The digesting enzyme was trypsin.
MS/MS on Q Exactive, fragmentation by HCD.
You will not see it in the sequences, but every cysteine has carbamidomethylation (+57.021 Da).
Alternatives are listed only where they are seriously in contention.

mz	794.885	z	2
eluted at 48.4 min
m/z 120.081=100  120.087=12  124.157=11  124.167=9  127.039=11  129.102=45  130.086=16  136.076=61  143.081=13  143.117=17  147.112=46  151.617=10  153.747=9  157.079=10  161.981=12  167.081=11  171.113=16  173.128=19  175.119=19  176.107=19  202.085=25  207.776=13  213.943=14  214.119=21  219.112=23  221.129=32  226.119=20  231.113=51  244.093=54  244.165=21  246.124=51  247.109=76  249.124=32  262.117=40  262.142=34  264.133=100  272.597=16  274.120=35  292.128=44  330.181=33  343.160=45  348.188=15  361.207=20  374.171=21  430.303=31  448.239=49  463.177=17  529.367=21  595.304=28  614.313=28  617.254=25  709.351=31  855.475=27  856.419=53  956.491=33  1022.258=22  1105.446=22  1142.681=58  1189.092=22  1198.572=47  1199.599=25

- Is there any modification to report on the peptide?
  Negative.

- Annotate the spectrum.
  147.112 [y1], 262.142 [y2], 361.207 [y3], 448.239 [y4], 595.304 [y5], 709.351 [y6], 856.419 [y7], 1198.572 [y10], 292.128 [b2], 129.102 [y1-H2O], 130.086 [y1-NH3], 274.120 [b2-H2O], 374.171 [b3-NH3], 617.254 [b5-NH3], 264.133 [a2], 343.160 [VNE internal], 120.081 [immonium F], 136.076 [immonium Y]

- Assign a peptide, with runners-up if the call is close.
  QYVNEVFNFSVDK 99%

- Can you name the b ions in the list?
  b2.

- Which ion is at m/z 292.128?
  The annotation at m/z 292.128 is b2, which stands for the first 2 residues (QY), charge 1+.

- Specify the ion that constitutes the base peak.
  m/z 120.081: immonium F, the immonium ion of phenylalanine.

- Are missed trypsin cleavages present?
  There are none.